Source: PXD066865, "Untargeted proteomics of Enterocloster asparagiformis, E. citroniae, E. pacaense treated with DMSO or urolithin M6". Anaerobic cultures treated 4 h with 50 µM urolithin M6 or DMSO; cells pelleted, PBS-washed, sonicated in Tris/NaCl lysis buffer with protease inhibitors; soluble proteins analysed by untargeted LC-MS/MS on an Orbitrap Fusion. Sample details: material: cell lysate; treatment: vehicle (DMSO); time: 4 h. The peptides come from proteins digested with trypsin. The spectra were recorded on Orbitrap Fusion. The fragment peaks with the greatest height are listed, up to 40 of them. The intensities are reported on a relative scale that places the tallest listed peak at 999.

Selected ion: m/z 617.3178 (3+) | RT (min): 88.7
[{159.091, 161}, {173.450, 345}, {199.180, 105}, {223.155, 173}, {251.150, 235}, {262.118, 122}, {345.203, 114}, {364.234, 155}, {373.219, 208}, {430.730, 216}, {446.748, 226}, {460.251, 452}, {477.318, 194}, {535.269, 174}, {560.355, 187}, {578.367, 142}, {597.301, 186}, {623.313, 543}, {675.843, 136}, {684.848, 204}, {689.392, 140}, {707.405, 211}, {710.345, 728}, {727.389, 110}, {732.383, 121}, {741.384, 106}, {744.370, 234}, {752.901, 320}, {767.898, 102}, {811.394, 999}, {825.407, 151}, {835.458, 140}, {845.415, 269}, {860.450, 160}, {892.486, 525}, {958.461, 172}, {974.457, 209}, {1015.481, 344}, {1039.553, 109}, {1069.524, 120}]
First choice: HIILTEQGFTSYSPTR
Probability correct: 99%
Molecular formula: C83H128N22O26 | Theoretical neutral mass: 1848.9370 Da | Precursor mass error: -2.9 ppm | Intensity explained: 63% | Neutral mass: 1848.932 Da | Order not fixed by the main ion series: H1-I2, P14-R16
Marked peaks: 373.219 is y3, 460.251 is y4, 623.313 is y5, 710.345 is y6, 811.394 is y7, 958.461 is y8, 1015.481 is y9, 251.150 is b2, 364.234 is b3, 477.318 is b4, 578.367 is b5, 707.405 is b6, 835.458 is b7, 892.486 is b8, 446.748 is b8++, 1039.553 is b9, 560.355 is b5-H2O, 689.392 is b6-H2O, 345.203 is b6-H2O++, 223.155 is a2